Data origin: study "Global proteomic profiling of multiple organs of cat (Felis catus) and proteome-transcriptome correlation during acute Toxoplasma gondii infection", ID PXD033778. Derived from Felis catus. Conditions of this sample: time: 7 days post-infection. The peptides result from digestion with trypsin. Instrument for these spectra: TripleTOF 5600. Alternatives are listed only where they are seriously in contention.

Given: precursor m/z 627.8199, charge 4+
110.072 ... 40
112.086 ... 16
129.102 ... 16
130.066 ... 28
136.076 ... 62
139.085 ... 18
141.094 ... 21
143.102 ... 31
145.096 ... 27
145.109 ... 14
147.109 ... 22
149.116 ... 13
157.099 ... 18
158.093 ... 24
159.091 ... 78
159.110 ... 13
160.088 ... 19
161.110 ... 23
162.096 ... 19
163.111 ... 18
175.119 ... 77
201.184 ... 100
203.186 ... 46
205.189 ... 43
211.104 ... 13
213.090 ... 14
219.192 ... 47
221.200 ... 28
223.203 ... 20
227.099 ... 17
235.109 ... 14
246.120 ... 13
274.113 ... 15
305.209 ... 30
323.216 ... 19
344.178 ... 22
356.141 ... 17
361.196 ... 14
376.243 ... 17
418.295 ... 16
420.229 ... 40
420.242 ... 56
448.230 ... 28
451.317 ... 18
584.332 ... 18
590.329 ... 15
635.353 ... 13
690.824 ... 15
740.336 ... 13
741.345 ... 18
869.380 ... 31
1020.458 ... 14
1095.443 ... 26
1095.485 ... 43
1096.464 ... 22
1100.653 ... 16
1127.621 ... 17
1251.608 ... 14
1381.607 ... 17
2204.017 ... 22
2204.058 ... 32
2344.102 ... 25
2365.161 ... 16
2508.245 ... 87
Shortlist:
1. (+304.21)-DFK(+304.21)EERPEEYESWR (confidence 0.99)
Modifications: an iTRAQ 8-plex tag on the N-terminus and an iTRAQ 8-plex tag on K3 | Calculated mass: 2507.2542 Da | Error: -1.5 ppm | Backbone bonds with an ion: 8 of 13 | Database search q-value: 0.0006 | Protein match: Elongin-A (ELOA, A0ABI8AMP1) | Position in protein: 758-771 | Species: Felis catus | Stretches of unproven order: F2-E4, E5-R6, P7-E8, Y10-E11
Labelled peaks: 112.086 imm. R-NH3, 136.076 imm. Y, 158.093 y(1)-NH3, 159.091 imm. W, 175.119 y(1), 344.178 y(2)-NH3, 361.196 y(2), 420.242 b(1), 448.230 y(3), 690.824 y(10)++, 740.336 y(5), 869.380 y(6), 1095.485 y(8)